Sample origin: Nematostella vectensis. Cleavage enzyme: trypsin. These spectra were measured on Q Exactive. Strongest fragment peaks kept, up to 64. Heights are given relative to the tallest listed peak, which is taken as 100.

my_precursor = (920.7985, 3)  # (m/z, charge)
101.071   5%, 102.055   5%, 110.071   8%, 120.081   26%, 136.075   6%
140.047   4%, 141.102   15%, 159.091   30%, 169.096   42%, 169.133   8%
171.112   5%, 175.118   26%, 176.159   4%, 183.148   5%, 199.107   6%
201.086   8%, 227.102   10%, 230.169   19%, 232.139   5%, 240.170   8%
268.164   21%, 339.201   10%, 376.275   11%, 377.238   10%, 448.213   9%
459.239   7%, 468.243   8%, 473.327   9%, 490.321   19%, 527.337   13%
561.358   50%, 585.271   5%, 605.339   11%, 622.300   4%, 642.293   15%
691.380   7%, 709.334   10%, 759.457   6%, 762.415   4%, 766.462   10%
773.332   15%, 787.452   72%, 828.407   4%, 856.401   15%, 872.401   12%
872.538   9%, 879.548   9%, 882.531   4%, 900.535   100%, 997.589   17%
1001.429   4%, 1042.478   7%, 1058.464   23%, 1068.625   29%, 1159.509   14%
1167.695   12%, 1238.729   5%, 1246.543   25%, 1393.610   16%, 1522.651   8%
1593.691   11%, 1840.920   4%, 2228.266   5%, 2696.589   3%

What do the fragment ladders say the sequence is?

Precursor m/z 920.7985 at 3+ works out to 2759.374 Da neutral mass.

y ladder as read from the C-terminus, with water plus a proton (19.018) as the base:
y1 175.118: +156.100 = R
y? 448.213: +273.095 = possibly C(+57.02) + L/I, or S + W
y? 585.271: +137.058 = H
y? 642.293: +57.022 = G
y? 773.332: +131.039 = M
y? 872.401: +99.069 = V
y? 1058.464: +186.063 = possibly W, or A + D, or E + G
y? 1159.509: +101.045 = T
y? 1246.543: +87.034 = S
y? 1393.610: +147.067 = F
y? 1522.651: +129.041 = E
y? 1593.691: +71.040 = A
How far from the last y ion to MH+? 1166.69 = a gap that this step does not resolve

b ions read from the N-terminal end; the starting point is a proton (1.007):
b1 377.238: +376.231 = F with the terminal +229.16
b2 490.321: +113.083 = L/I
b3 561.358: +71.037 = A
b5 787.452: +226.094 = possibly E + P
b6 900.535: +113.083 = L/I
b7 997.589: +97.054 = P
b8 1068.625: +71.036 = A
b9 1167.695: +99.070 = V
b10 1238.729: +71.034 = A

Putting the steps together: [TMT6plex]-FLA{226.094}LPAVAEFST{186.063}VMGH{273.095}R. This is not a full sequence. L stands for leucine or isoleucine, which have the same mass.

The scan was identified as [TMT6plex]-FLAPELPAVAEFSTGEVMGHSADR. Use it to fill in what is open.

226.094: PE, 226.095 by calculation
186.063: GE, 186.064 by calculation
273.095: SAD, 273.096 by calculation
Peptide mass: 2759.379 Da (calculated).

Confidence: very strong
Explained peaks: 175.118: y1 +R, 448.213: y4 +SAD, 585.271: y5 +H, 642.293: y6 +G, 773.332: y7 +M, 872.401: y8 +V, 1058.464: y10 +GE, 1159.509: y11 +T, 1246.543: y12 +S, 1393.610: y13 +F, 1522.651: y14 +E, 1593.691: y15 +A, 377.238: b1 +[TMT6plex]-F, 490.321: b2 +L, 561.358: b3 +A, 787.452: b5 +PE, 900.535: b6 +L, 997.589: b7 +P, 1068.625: b8 +A, 1167.695: b9 +V, 1238.729: b10 +A, 882.531: b6-H2O, 759.457: a5, 872.538: a6, 141.102: int. AP-CO, 169.096: int. AP, 171.112: int. AV, 199.107: int. PE-CO, 201.086: int. AE, 227.102: int. PE, 268.164: int. PAV, 339.201: int. PAVA, 468.243: int. PAVAE, 102.055: imm E, 110.071: imm H, 120.081: imm F, 230.169: tag ion